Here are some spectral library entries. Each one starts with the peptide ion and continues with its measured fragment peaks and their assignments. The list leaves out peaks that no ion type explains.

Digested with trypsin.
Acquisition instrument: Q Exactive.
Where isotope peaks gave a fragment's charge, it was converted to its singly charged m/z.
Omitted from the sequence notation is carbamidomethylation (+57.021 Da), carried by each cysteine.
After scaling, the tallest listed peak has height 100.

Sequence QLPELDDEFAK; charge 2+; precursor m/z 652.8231
101.071 | 22 = a1
120.080 | 60 = imm F
129.102 | 21 = y1-18
130.086 | 15 = y1-17
147.112 | 23 = y1
199.107 | 23 = int. PE-28
214.154 | 100 = a2
218.149 | 9 = y2
224.139 | 29 = b2-18
225.122 | 10 = b2-17
227.101 | 48 = int. PE
242.149 | 17 = b2
340.186 | 10 = int. LPE
365.218 | 11 = y3
455.210 | 16 = int. PELD
609.287 | 9 = y5
724.307 | 17 = y6
837.395 | 36 = y7
966.429 | 11 = y8
1063.490 | 84 = y9
ID confidence: 99%

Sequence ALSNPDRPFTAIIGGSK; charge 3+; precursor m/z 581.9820
120.081 | 19 = imm F
129.102 | 29 = y1-18
130.086 | 11 = y1-17
147.113 | 18 = y1
157.133 | 100 = a2
173.128 | 9 = int. LS-28
185.128 | 42 = b2
201.122 | 12 = int. LS
202.082 | 9 = int. SN
234.145 | 13 = y2
291.166 | 9 = y3
348.186 | 33 = y4
461.270 | 17 = y5
736.890 | 9 = y14^2+
1146.661 | 22 = y11
1358.737 | 72 = y13
1559.813 | 77 = y15
ID confidence: 99%

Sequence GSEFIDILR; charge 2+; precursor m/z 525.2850
102.055 | 59 = imm E
117.066 | 19 = a2
120.081 | 37 = imm F
127.050 | 55 = b2-18
145.060 | 27 = b2
158.092 | 6 = y1-17
175.118 | 46 = y1
201.123 | 10 = int. ID-28
229.117 | 12 = int. ID
249.123 | 9 = int. EF-28
256.092 | 66 = b3-18
271.176 | 8 = y2-17
274.103 | 18 = b3
277.118 | 9 = int. EF
288.202 | 15 = y2
342.202 | 3 = int. IDI
376.186 | 5 = int. FID
401.286 | 66 = y3
403.161 | 5 = b4-18
516.312 | 100 = y4
629.395 | 77 = y5
776.463 | 90 = y6
905.500 | 16 = y7
ID confidence: 99%

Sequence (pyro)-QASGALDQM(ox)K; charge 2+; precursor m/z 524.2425
101.071 | 15 = imm Q
129.102 | 21 = y1-18
130.086 | 11 = y1-17
145.060 | 20 = int. SG
147.112 | 22 = y1
155.081 | 9 = a2
183.076 | 19 = b2
216.097 | 10 = int. ASG
230.149 | 11 = y2-64
244.092 | 11 = int. DQ
252.096 | 33 = b3-18
270.107 | 18 = b3
294.147 | 26 = y2
299.136 | 11 = a4
309.118 | 77 = b4-18
327.128 | 100 = b4
370.171 | 11 = a5
398.164 | 34 = b5
404.194 | 10 = y3-18
405.179 | 13 = y3-17
422.204 | 9 = y3
473.232 | 34 = y4-64
537.232 | 55 = y4
586.320 | 47 = y5-64
650.315 | 52 = y5
ID confidence: 99%